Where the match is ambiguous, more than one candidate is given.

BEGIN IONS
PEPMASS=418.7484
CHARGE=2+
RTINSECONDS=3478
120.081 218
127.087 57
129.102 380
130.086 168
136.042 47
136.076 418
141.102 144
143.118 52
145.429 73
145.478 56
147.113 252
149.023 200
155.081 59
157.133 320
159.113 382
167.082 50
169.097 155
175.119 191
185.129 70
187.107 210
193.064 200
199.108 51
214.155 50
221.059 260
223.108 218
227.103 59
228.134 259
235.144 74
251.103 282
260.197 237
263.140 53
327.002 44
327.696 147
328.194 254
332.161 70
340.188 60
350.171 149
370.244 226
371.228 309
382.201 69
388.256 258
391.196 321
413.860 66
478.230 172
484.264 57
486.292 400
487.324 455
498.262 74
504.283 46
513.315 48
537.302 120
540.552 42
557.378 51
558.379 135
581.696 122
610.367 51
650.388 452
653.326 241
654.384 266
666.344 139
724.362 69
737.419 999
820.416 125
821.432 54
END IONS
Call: VSYVQLK [99%]
Modifications: none | Monoisotopic mass: 835.4804 Da | Matched intensity: 50% | Cleavages seen: 6 of 6 | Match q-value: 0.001
What each peak is:
ion	m/z
y1-H2O	129.102
y1-NH3	130.086
imm Y	136.076
y1	147.113
a2	159.113
b2-H2O	169.097
b2	187.107
y2	260.197
b3-H2O	332.161
b3	350.171
y3-H2O	370.244
y3-NH3	371.228
y3	388.256
int(YVQ)	391.196
int(SYVQ)	478.230
y4	487.324
int(YVQL)	504.283
y5	650.388
y6	737.419

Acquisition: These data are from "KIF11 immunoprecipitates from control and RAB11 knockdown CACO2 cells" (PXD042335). The sample originates from Homo sapiens. Recorded for this sample: strain: Caco2; material: cell lysate immunoprecipitate; genotype: RAB11 knockdown; treatment: anti-KIF11 immunoprecipitation. Proteolysis was carried out with trypsin. Peptides were fragmented with HCD and the spectra were recorded on Q Exactive HF.